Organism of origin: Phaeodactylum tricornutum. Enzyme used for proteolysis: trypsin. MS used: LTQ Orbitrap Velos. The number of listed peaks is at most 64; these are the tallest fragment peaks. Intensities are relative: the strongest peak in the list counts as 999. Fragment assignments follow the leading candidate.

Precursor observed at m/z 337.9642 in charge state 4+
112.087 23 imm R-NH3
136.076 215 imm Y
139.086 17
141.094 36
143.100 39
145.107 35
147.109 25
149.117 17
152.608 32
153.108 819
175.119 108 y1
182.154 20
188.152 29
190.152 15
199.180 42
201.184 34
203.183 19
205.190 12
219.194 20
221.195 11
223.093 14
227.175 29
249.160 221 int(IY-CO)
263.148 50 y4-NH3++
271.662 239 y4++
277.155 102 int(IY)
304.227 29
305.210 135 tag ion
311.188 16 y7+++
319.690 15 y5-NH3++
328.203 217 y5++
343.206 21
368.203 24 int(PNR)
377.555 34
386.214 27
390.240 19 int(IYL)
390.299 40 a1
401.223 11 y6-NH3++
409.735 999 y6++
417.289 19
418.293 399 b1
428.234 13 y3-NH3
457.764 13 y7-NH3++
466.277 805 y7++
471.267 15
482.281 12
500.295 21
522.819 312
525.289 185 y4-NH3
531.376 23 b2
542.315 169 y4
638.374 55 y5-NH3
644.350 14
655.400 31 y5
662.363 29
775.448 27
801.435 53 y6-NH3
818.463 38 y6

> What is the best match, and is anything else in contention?
#1 [iTRAQ8plex]-LIYLPNRR | 0.99